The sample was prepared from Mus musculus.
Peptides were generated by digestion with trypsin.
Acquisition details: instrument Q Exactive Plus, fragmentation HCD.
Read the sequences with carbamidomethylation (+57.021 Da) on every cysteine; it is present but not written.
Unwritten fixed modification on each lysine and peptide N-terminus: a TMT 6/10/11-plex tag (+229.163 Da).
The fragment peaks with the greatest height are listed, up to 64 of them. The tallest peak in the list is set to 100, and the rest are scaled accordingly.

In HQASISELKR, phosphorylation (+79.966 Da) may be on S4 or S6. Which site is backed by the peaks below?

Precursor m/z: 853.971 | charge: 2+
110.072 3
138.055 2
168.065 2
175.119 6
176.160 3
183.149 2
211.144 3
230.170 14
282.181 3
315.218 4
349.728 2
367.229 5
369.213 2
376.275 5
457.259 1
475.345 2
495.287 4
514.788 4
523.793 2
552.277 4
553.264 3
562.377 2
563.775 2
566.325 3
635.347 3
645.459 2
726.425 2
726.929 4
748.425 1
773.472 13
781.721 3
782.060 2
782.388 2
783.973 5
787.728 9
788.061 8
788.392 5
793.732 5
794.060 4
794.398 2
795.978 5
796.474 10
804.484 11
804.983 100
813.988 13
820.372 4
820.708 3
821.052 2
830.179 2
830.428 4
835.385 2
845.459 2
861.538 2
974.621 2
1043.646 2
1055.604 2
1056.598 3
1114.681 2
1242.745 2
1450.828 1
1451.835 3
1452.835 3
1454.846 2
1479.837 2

Judged by y5 at 861.538 and y6 at 974.621, the fit is to S4 and not to S6. The modification is assigned to S4: HQAS(+79.97)ISELKR.

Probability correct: 0.99
Fragment annotation: 804.983 (precursor-H3PO4++) | 230.170 (intact tag) | 175.119 (y1) | 367.229 (b1) | 495.287 (b2) | 635.347 (b4-H3PO4) | 110.072 (imm H) | 566.325 (b3) | 645.459 (y3) | 1242.745 (y9-H3PO4) | 1114.681 (y8-H3PO4) | 1043.646 (y7-H3PO4) | 861.538 (y5) | 845.459 (precursor-NH3++) | 974.621 (y6) | 748.425 (b5-H3PO4)